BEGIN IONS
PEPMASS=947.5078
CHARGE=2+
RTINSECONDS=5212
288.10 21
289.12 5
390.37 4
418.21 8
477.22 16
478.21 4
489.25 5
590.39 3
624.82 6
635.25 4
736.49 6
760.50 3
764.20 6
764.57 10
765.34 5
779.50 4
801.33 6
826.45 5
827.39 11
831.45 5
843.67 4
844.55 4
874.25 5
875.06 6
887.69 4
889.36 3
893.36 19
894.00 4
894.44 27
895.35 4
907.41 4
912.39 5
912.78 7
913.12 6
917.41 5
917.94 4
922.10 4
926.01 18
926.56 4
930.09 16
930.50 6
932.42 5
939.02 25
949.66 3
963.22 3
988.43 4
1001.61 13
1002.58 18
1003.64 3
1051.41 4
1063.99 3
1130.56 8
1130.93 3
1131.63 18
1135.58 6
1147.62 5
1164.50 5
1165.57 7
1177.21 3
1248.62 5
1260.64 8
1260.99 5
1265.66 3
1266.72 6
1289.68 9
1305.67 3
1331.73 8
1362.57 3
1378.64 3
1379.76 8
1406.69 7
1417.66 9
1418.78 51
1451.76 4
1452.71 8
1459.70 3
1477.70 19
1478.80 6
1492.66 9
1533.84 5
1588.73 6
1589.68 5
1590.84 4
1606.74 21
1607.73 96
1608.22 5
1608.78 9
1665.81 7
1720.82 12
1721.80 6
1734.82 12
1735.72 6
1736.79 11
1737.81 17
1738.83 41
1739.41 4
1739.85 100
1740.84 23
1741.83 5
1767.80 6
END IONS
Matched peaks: 288.10 = y2 | 1001.61 = y9 | 1130.56 = y10 | 1417.66 = y13 | 477.22 = b2 | 635.25 = b4 | 764.20 = b5 | 893.36 = b6 | 1051.41 = b8 | 1164.50 = b9 | 1265.66 = b10 | 1378.64 = b11 | 1606.74 = b13 | 826.45 = y7-NH3 | 926.56 = y8-H2O | 932.42 = b7-H2O | 1588.73 = b13-H2O | 478.21 = b2 M+1 | 1589.68 = b13-H2O M+1
Suggested sequence: (tmtpro)-GDSAEEGTLTLLDLR [very likely]
Modifications: a TMTpro tag on the N-terminus
Error: -0.3 ppm
Share of listed intensity explained: 16%
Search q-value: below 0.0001
Taxon: Streptomyces formicae
Observed mass: 1893.001 Da

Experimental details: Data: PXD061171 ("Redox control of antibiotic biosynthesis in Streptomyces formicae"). The material is from Streptomyces formicae. Conditions of this sample: material: whole-cell biomass; medium: SFM agar; time: 5 days growth. Digest: trypsin. The instrument was Orbitrap Eclipse, and the fragmentation method was CID. Fragments were measured at unit resolution, so match them within 0.5 m/z.